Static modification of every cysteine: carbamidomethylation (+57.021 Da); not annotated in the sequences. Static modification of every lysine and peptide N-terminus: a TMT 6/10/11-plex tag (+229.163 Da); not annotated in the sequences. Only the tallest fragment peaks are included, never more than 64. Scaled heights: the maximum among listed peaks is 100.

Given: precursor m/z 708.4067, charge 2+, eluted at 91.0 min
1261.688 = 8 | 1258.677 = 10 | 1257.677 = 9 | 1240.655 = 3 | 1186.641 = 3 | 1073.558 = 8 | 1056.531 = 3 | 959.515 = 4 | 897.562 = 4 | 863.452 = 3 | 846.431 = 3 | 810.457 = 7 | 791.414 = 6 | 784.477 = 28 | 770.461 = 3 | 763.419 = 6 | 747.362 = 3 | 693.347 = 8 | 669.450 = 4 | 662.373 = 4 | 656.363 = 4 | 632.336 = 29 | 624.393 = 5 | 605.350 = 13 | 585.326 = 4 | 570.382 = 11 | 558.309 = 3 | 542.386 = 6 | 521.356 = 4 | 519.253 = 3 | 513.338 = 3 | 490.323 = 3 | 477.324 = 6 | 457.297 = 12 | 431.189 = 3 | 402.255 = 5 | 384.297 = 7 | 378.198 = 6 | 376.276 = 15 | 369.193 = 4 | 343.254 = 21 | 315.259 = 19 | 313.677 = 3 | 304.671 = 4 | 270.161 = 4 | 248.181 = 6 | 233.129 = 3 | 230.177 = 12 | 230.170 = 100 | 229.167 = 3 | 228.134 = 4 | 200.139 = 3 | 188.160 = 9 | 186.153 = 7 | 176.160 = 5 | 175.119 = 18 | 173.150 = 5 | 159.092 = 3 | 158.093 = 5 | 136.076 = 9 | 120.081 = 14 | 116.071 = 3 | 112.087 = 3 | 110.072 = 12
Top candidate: LNLVDLAGSER
Confidence in the match: strong
Competing matches: INLVDLAGSER - very weak
Modified residues: only the fixed ones
Molecular formula: C58[13C]4H107N16[15N]O20
Theoretical neutral mass: 1414.7983 Da
Precursor mass error: +0.4 ppm
Share of listed intensity explained: 52%
Measured neutral mass: 1414.799 Da
Fragment matches for the leading candidate:
175.119: y1
519.253: y5
632.336: y6
747.362: y7
846.431: y8
959.515: y9
1073.558: y10
343.254: b1
457.297: b2
570.382: b3
669.450: b4
784.477: b5
897.562: b6
158.093: y1-NH3
431.189: y4-NH3
1056.531: y10-NH3
315.259: a1
542.386: a3
112.087: imm. R-NH3
230.170: whole tag

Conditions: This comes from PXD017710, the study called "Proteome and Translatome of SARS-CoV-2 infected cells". The sample is from Homo sapiens. Sample conditions: run type: fraction series; material: cells; fraction: 5. Peptides were produced with trypsin as the protease. Instrument and fragmentation method: Q Exactive HF, HCD.